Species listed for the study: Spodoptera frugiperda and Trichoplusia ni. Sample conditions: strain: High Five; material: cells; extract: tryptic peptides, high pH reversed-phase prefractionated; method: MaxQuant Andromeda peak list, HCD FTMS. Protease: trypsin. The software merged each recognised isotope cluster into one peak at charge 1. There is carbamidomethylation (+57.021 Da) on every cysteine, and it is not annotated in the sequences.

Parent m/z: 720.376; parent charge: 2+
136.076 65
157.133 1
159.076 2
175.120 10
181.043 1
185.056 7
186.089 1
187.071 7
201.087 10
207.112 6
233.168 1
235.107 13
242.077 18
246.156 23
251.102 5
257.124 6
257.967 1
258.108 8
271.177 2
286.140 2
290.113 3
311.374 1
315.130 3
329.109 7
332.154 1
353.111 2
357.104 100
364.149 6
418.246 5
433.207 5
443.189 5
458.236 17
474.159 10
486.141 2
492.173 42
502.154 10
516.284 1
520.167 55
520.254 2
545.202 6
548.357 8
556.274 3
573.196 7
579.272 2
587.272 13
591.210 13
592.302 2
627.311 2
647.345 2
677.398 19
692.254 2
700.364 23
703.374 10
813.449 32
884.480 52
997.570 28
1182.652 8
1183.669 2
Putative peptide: DAAGQLALLEPDAR
Conf.: firm, 99%
Mods: none; Formula: C61H102N18O22; Share of listed intensity explained: 33%; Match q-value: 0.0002; Protein match: ubiquitinyl hydrolase 1 (LOC113498786, A0A7E5W283); Species: Trichoplusia ni; Neutral mass: 1438.737 Da
What each peak is: 884.480 (y8), 813.449 (y7), 997.570 (y9), 700.364 (y6), 246.156 (y2), 458.236 (y4), 175.120 (y1), 1182.652 (y11), 258.108 (b3), 187.071 (b2), 257.124 (internal-AGQ), 443.189 (b5), 315.130 (b4), 556.274 (b6), 159.076 (a2), 627.311 (b7)